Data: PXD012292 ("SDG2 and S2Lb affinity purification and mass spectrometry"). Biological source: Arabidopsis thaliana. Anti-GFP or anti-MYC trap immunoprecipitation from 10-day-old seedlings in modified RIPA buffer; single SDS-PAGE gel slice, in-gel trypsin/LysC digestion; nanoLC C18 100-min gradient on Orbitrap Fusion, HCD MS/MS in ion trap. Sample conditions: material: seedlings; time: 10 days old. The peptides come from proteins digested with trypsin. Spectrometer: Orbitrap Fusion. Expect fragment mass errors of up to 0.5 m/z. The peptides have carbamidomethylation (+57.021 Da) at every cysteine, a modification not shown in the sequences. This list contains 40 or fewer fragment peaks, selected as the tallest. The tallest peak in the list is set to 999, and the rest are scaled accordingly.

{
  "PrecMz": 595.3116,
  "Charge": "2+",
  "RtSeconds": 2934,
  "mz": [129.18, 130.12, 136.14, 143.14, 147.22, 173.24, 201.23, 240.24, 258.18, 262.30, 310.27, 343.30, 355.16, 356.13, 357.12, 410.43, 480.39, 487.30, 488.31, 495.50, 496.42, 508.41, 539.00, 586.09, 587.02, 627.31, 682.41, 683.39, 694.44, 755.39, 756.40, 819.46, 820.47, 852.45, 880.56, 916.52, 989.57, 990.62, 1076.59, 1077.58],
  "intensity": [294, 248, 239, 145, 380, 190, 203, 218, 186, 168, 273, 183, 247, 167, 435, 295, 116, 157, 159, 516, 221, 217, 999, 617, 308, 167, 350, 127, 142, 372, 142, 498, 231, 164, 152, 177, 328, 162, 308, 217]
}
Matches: {"LSGIHWWYK": "high, 99%"}
Modified residues: none | Error: +0.5 ppm | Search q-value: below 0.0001 | Measured neutral mass: 1188.609 Da | Stretches of unproven order: none
Peaks accounted for: 147.22 [y1], 310.27 [y2], 682.41 [y4], 819.46 [y5], 410.43 [y5++], 989.57 [y7], 495.50 [y7++], 1076.59 [y8], 539.00 [y8++], 201.23 [b2], 258.18 [b3], 508.41 [b5], 694.44 [b6], 880.56 [b7], 129.18 [y1-H2O], 240.24 [b3-H2O], 173.24 [a2], 343.30 [a4], 480.39 [a5], 586.09 [precursor-H2O++], 136.14 [imm(Y)], 683.39 [y4 iso1], 820.47 [y5 iso1], 990.62 [y7 iso1], 1077.58 [y8 iso1]